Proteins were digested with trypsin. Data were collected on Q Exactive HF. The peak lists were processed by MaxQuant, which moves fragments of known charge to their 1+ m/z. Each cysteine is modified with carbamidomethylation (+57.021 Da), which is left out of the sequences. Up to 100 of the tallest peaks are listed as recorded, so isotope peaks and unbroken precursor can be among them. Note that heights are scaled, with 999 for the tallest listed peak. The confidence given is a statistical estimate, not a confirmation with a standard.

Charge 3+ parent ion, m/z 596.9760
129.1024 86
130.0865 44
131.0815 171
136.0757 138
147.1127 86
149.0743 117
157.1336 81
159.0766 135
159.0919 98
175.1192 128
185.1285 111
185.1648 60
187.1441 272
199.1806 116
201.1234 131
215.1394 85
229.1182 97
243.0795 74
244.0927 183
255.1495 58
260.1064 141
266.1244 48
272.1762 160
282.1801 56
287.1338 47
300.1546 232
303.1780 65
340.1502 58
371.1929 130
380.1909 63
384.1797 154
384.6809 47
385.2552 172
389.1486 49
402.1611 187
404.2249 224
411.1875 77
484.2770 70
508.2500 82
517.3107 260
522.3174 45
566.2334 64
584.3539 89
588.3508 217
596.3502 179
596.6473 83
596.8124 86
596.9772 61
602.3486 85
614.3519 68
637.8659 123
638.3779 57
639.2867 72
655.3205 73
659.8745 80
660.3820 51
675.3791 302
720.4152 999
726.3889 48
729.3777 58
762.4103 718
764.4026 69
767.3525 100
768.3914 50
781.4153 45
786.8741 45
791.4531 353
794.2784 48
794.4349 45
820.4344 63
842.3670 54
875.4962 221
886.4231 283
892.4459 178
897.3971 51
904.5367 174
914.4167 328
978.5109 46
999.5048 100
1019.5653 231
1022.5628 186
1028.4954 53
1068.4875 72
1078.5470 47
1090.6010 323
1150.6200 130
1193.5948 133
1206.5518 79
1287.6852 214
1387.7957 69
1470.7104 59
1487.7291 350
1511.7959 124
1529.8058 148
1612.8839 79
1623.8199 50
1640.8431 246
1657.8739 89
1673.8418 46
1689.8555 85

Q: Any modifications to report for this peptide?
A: The answer is no.

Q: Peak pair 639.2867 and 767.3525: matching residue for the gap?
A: The difference is 128.0658, which corresponds to glutamine (Q), residue mass 128.0586.

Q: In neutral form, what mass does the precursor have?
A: 1787.906 Da. Working: subtract the proton mass 1.00728 from the m/z, then multiply by 3.

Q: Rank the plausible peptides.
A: MQEIHQFLSSALTQR
Certainty: 99%
Other contenders: none

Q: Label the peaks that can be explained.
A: 175.1192 is y1; 303.1780 is y2; 404.2249 is y3; 517.3107 is y4; 588.3508 is y5; 675.3791 is y6; 762.4103 is y7; 875.4962 is y8; 1022.5628 is y9; 1150.6200 is y10; 1287.6852 is y11; 1529.8058 is y13; 1657.8739 is y14; 260.1064 is b2; 389.1486 is b3; 639.2867 is b5; 767.3525 is b6; 384.1797 is b6++; 914.4167 is b7; 1511.7959 is y13-H2O; 1640.8431 is y14-NH3; 820.4344 is y14-H2O++; 243.0795 is b2-NH3; 897.3971 is b7-NH3; 886.4231 is a7; 596.9772 is prec+++; 371.1929 is int. QEI; 380.1909 is int. EIH; 508.2500 is int. QEIH; 384.6809 is b6++ isotope

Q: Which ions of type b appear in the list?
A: b2, b3, b5, b6 and b7.

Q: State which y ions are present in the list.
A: y1, y2, y3, y4, y5, y6, y7, y8, y9, y10, y11, y13 and y14.

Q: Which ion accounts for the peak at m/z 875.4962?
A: You are looking at y8 at m/z 875.4962, which corresponds to the last 8 residues (LSSALTQR), charge 1+.